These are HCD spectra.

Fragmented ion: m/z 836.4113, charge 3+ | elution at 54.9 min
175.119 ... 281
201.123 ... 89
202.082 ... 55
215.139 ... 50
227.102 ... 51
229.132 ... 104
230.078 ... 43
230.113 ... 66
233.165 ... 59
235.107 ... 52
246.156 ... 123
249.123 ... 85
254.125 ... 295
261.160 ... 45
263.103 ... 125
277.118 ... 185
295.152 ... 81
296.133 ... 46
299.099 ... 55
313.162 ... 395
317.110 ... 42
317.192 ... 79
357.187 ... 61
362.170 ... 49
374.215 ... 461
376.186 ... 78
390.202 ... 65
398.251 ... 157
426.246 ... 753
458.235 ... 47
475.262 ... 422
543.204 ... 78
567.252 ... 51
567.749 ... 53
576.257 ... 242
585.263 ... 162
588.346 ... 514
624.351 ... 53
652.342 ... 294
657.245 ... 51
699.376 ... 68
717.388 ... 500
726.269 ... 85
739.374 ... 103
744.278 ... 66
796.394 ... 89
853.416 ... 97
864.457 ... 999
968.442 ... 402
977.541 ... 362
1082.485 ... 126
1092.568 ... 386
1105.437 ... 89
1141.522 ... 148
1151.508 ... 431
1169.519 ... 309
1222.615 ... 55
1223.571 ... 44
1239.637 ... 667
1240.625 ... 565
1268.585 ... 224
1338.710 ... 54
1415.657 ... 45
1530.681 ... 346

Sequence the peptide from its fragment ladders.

Precursor m/z 836.4113, charge 3+, neutral mass 2506.212 Da.

y fragments, read from the C-terminus, starting with one water and one proton (19.018):
y1 175.119: +156.101 = R
y2 246.156: +71.037 = A
y3 317.192: +71.036 = A
y4 374.215: +57.023 = G
y5 475.262: +101.047 = T
y6 588.346: +113.084 = L/I
y7 717.388: +129.042 = E
y8 864.457: +147.069 = F
y9 977.541: +113.084 = L/I
y10 1092.568: +115.027 = D
y11 1239.637: +147.069 = F
y12 1338.710: +99.073 = V
From the last y ion to the whole peptide (MH+): 1168.51 = an unread stretch

The b series goes from the N-terminus, and its starting value is a proton (1.007):
b? 313.162: +312.155 = an unread stretch
b? 426.246: +113.084 = L/I
b? 652.342: +226.096 = possibly E + P (order not shown)
b? 739.374: +87.032 = S
b? 796.394: +57.020 = G
b? 853.416: +57.022 = G
b? 968.442: +115.026 = D
b? 1082.485: +114.043 = N
b? 1169.519: +87.034 = S
b? 1268.585: +99.066 = V
b? 1415.657: +147.072 = F
b? 1530.681: +115.024 = D

So far the sequence reads (312.155 Da)L(226.096 Da)SGGDNSVFDLFELTGAAR, with masses in place of the unread parts. L is written for L/I.

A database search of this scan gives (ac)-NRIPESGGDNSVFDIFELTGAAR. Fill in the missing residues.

(ac)-NR accounts for the 312.155 gap (calc. 312.155).
PE accounts for the 226.096 gap (calc. 226.095).
Whole peptide: calculated 2506.209 Da, measured 2506.212.

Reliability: 0.99
Peak assignments: y(1) = 175.119, int NS = 202.082, int LT = 215.139, int PE = 227.102, y(2)-NH3 = 229.132, int DN = 230.078, int TGA = 230.113, int IF-CO = 233.165, int FD-CO = 235.107, y(2) = 246.156, int FE-CO = 249.123, int IF = 261.160, int FD = 263.103, int FE = 277.118, b(2)-H2O = 295.152, b(2)-NH3 = 296.133, int DNS-H2O = 299.099, b(2) = 313.162, int DNS = 317.110, y(3) = 317.192, y(4)-NH3 = 357.187, int VFD = 362.170, y(4) = 374.215, int FDI = 376.186, int IFE = 390.202, a(3) = 398.251, b(3) = 426.246, y(5)-NH3 = 458.235, y(5) = 475.262, int PESGGD = 543.204, b(11)-H2O^2+ = 576.257, b(11)^2+ = 585.263, y(6) = 588.346, b(5) = 652.342, y(7)-H2O = 699.376, y(7) = 717.388, b(6) = 739.374, b(7) = 796.394, b(8) = 853.416, y(8) = 864.457, b(9) = 968.442, y(9) = 977.541, b(10) = 1082.485, y(10) = 1092.568, a(11) = 1141.522, b(11)-H2O = 1151.508, b(11) = 1169.519, y(11)-NH3 = 1222.615, y(11) = 1239.637, b(12) = 1268.585, y(12) = 1338.710, b(13) = 1415.657, b(14) = 1530.681